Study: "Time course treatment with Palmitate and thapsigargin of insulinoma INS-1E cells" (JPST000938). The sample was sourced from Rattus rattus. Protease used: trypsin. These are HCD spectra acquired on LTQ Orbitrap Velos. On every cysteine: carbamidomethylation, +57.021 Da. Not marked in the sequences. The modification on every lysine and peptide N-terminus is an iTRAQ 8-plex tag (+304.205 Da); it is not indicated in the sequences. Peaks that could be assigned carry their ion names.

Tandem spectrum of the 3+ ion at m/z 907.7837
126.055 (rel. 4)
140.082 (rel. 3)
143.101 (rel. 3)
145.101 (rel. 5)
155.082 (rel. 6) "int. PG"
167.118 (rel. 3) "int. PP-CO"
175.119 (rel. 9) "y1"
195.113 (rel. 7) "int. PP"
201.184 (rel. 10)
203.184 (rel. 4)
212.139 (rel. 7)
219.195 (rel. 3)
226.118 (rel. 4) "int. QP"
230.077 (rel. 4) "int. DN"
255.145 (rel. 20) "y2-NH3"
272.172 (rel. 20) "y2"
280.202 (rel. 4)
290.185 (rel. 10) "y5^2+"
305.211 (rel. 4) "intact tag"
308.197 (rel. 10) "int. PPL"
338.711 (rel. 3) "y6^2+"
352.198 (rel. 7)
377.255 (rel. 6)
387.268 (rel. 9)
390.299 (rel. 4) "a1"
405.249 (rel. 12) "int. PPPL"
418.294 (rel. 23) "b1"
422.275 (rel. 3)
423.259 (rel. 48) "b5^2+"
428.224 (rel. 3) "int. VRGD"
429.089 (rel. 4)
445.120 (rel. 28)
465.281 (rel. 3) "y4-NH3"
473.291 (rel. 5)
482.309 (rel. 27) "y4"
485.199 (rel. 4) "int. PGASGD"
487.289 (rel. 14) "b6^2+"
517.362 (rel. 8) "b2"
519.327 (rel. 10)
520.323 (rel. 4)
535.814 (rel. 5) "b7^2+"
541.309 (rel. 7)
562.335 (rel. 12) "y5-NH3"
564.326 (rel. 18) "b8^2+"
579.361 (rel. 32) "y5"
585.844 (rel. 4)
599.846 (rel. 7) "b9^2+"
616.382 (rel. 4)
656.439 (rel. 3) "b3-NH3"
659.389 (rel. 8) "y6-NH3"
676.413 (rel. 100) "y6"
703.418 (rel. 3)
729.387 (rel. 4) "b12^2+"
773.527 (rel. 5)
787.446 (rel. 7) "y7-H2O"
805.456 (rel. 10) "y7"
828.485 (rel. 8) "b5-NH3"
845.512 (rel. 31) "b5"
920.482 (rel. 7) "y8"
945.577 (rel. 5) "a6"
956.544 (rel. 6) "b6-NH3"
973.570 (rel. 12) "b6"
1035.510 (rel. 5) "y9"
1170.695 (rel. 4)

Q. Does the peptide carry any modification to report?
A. Nope.

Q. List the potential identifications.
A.
1. IVRGDQPGASGDNDDDEPPPLPR [0.99]

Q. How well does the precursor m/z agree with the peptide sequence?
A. Calculation gives m/z 907.7842, hence an error of -0.6 ppm.